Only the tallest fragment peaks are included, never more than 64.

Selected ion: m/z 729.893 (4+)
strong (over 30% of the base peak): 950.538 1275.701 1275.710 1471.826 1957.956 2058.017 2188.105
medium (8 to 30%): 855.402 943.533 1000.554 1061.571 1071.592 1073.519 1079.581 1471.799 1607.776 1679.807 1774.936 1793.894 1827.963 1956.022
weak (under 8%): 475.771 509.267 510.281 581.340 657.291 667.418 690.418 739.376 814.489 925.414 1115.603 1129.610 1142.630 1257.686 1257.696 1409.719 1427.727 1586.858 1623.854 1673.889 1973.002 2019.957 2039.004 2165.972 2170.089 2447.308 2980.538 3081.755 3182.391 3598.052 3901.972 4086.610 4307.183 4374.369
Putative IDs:
1. KPQVTIFEGAATSDPVPVEPYTNSLKK: firm, 99%
Mods: none | Share of listed intensity explained: 37% | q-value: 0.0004 | Precursor neutral mass: 2915.543 Da | Order not fixed by the main ion series: K1-I6, P15-V16, P17-V18, P20-Y21, T22-K27
Assignments:
950.538: y8
1471.826: y13
1275.701: y11
1071.592: b10
1079.581: y9
1774.936: y16
1061.571: y9-H2O
1956.022: y19-H2O
1000.554: b9
943.533: b8
1827.963: y17-H2O
1673.889: y15
667.418: b6
1623.854: b16-H2O
814.489: b7
1142.630: b11
1586.858: y14
690.418: y6
1427.727: b14-H2O
475.771: y8^2
1257.686: y11-H2O

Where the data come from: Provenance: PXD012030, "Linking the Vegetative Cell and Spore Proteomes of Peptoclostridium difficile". Derived from Clostridioides difficile 630. Sample conditions: strain: 630; method: 15N metabolic labelling; ZIC-HILIC fractionation; nanoLC FT-ICR MS/MS. Protein digestion was performed with trypsin.